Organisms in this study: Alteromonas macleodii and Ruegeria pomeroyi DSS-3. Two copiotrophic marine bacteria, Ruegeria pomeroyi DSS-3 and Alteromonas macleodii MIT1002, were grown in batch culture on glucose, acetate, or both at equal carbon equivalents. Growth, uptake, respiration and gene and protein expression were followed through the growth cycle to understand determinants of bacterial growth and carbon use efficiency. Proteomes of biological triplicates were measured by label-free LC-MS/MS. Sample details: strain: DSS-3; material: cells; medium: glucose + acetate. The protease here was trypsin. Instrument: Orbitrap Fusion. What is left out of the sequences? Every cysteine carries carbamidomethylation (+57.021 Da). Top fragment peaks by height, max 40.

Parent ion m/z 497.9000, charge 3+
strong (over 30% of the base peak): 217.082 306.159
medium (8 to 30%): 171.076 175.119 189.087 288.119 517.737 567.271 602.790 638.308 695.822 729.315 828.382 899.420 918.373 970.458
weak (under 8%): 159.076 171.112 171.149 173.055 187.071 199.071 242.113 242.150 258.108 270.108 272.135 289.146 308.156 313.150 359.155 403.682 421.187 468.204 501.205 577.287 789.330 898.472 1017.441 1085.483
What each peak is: 306.16 is y_2 | 217.08 is b_2 | 638.31 is y_11^2 | 189.09 is a_2 | 288.12 is b_3 | 602.79 is y_10^2 | 567.27 is y_9^2 | 175.12 is y_1 | 517.74 is y_8^2 | 695.82 is y_12^2 | 918.37 is y_7-NH3 | 1017.44 is y_8-NH3 | 289.15 is y_4^2 | 242.15 is int AAV | 270.11 is b_3-H2O | 258.11 is int DAA | 403.68 is y_6^2 | 187.07 is int DA | 789.33 is y_6-NH3 | 272.14 is int DR | 468.20 is y_7^2 | 171.11 is int AV | 359.16 is b_4 | 421.19 is y_3 | 159.08 is int DA-CO | 501.21 is int NDRD | 577.29 is y_4 | 199.07 is b_2-H2O
Rank 1: TDAAVVENDRDMR (high)
Modified residues: none
Chemical formula: C58H98N20O24S
Calculated monoisotopic mass: 1490.6784 Da
Matched intensity: 77%
Cleavages seen: 11 of 12
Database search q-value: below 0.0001
Protein match: Peptide/opine/nickel uptake family ABC transporter, periplasmic substrate-binding protein (SPO1543, Q5LT71)
Position in protein: 470-482
Precursor neutral mass: 1490.678 Da